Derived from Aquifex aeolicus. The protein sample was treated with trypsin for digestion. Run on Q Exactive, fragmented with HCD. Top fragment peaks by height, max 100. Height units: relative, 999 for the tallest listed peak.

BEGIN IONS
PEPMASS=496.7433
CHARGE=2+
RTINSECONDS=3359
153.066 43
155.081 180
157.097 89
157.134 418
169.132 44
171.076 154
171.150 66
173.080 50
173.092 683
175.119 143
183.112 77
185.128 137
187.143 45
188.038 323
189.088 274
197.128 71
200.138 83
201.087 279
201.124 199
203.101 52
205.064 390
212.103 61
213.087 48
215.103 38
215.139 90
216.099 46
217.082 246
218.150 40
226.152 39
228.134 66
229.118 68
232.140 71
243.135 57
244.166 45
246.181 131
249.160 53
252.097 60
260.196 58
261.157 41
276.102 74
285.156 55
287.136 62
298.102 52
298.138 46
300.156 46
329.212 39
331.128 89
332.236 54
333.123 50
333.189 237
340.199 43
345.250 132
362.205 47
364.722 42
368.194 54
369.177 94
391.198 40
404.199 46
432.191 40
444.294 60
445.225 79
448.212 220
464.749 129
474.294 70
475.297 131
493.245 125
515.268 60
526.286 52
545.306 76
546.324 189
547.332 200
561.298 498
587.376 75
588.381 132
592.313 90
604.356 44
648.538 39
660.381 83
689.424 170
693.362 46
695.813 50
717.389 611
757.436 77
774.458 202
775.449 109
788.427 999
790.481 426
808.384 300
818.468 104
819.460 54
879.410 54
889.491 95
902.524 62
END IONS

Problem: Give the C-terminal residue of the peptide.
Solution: Residue: arginine (R).

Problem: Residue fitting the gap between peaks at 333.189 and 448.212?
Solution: The residue matching the gap of 115.023 is aspartate (D), residue mass 115.027.

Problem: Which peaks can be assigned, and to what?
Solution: 175.119 -> y1, 205.064 -> b2, 212.103 -> b3-CH4SO, 228.134 -> internal-AGV, 276.102 -> b3, 333.123 -> b4, 333.189 -> y3, 368.194 -> b5-CH4SO, 404.199 -> a5, 432.191 -> b5, 448.212 -> y4, 464.749 -> p-CH4SO^2, 561.298 -> y5, 717.389 -> y7, 788.427 -> y8

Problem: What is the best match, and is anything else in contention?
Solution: GM[Oxidation]AGVLDSAR (99%)

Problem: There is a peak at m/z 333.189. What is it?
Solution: m/z: 333.189 | Ion: y3 | Description: the last 3 residues (SAR), charge 1+

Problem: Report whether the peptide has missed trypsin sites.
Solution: No site was missed.

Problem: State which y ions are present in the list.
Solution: y1, y3, y4, y5, y7 and y8.